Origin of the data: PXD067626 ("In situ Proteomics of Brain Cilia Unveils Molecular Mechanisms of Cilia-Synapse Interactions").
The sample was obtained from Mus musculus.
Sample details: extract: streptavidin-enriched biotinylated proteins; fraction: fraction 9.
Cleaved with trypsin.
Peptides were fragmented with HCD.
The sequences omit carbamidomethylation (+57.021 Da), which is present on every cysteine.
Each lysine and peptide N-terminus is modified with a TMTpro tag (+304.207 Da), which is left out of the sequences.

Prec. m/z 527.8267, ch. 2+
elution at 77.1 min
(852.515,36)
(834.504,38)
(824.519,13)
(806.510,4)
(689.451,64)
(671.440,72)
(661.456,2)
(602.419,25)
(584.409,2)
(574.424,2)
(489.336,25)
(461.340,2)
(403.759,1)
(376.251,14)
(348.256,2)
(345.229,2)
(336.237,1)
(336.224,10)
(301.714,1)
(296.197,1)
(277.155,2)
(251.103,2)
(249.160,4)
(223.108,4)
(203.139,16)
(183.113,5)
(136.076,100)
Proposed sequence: AILSYLA - 98%
Modifications: only the fixed ones
Monoisotopic mass: 1053.6395 Da
Precursor error: -0.6 ppm
Intensity explained: 94%
Bonds covered: 5 of 6
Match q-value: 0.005
Source protein: Glutathione S-transferase A4 (Gsta4, P24472)
Protein's organism: Mus musculus
Order not shown by the fragments: L6-A7
Fragment ions:
m/z 203.14: y2
m/z 376.25: b1
m/z 489.34: b2
m/z 602.42: b3
m/z 689.45: b4
m/z 852.52: b5
m/z 584.41: b3-H2O
m/z 671.44: b4-H2O
m/z 834.50: b5-H2O
m/z 348.26: a1
m/z 461.34: a2
m/z 574.42: a3
m/z 661.46: a4
m/z 824.52: a5
m/z 223.11: internal SY-CO
m/z 249.16: internal YL-CO
m/z 251.10: internal SY
m/z 277.16: internal YL
m/z 136.08: Imm-Y